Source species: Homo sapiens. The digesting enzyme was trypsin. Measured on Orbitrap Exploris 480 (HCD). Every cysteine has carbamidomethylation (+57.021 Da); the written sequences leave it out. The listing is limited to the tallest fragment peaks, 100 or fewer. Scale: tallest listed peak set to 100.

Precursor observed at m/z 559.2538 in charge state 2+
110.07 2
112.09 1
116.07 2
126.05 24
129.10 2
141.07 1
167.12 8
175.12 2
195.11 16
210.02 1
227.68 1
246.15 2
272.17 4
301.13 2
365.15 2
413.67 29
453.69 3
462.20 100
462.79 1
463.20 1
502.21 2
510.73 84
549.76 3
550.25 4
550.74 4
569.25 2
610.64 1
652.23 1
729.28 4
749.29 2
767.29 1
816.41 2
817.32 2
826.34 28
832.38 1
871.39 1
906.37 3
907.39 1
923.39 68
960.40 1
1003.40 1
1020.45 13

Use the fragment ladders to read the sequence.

Precursor m/z 559.2538 at 2+ works out to 1116.493 Da neutral mass.

In the y series, reading runs from the C-terminus and begins at water plus a proton (19.018):
y1 175.12: +156.10 = R
y2 272.17: +97.05 = P
y4 569.25: +297.08 = a mass that would fit C(+57.02) + H
y5 729.28: +160.03 = C(+57.02)
y6 826.34: +97.06 = P
y7 923.39: +97.05 = P
y8 1020.45: +97.06 = P
Taking the last y ion from MH+ leaves 97.05 = P

These singly charged ions give only part of the sequence: PPPPC{297.08}PR.

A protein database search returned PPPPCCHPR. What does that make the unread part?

C(cam)H accounts for the 297.08 gap (calc. 297.090).
Its calculated mass is 1116.496 Da, and the precursor gives 1116.493.

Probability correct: 99%
Fragment annotation: 110.07 [imm H], 112.09 [imm R-17], 167.12 [a2], 175.12 [y1], 195.11 [b2], 272.17 [y2], 365.15 [y5(2+)], 413.67 [y6(2+)], 453.69 [y7-17(2+)], 462.20 [y7(2+)], 463.20 [b8-18(2+)], 502.21 [y8-17(2+)], 510.73 [y8(2+)], 550.25 [prec-18(2+)], 550.74 [prec-17(2+)], 569.25 [y4], 652.23 [internal PPCCH], 729.28 [y5], 826.34 [y6], 906.37 [y7-17], 923.39 [y7], 1020.45 [y8]